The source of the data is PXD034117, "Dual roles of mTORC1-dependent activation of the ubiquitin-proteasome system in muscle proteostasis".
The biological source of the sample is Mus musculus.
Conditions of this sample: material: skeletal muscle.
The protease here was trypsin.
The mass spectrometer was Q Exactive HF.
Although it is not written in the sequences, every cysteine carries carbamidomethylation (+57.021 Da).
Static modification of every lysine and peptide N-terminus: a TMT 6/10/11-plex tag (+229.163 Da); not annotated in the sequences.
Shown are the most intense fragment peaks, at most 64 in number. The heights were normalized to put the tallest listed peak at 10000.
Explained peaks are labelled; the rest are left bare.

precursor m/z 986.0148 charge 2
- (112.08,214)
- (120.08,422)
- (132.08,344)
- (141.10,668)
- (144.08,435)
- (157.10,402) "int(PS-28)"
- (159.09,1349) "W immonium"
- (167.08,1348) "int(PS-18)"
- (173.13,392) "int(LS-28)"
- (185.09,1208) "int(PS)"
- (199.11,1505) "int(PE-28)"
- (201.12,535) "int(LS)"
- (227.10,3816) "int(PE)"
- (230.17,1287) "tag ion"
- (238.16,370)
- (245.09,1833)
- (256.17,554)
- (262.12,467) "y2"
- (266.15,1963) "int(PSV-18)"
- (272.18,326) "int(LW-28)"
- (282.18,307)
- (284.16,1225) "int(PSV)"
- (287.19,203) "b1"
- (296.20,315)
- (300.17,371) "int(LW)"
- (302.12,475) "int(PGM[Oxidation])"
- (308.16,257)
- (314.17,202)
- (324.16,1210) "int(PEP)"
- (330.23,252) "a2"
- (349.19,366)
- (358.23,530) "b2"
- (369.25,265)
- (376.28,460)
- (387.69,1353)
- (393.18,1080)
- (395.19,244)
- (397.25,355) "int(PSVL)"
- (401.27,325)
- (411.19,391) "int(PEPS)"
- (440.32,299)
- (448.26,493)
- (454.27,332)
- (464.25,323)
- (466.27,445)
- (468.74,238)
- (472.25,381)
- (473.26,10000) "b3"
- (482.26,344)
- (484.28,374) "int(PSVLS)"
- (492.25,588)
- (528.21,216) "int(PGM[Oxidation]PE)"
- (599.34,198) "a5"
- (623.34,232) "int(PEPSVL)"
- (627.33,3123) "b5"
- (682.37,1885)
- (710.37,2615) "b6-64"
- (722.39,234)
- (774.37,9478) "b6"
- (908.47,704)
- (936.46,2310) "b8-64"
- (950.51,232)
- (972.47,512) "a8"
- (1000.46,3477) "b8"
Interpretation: GADPGM[Oxidation]PEPSVLSLLWG
How sure: 0.90
Calculated mass: 1970.0022 Da
Precursor mass error: +6.5 ppm
Source protein: Mitochondrial import receptor subunit TOM7 homolog (Tomm7, Q9D173)
Protein positions: 39-55
Taxon: Mus musculus
Neutral mass: 1970.015 Da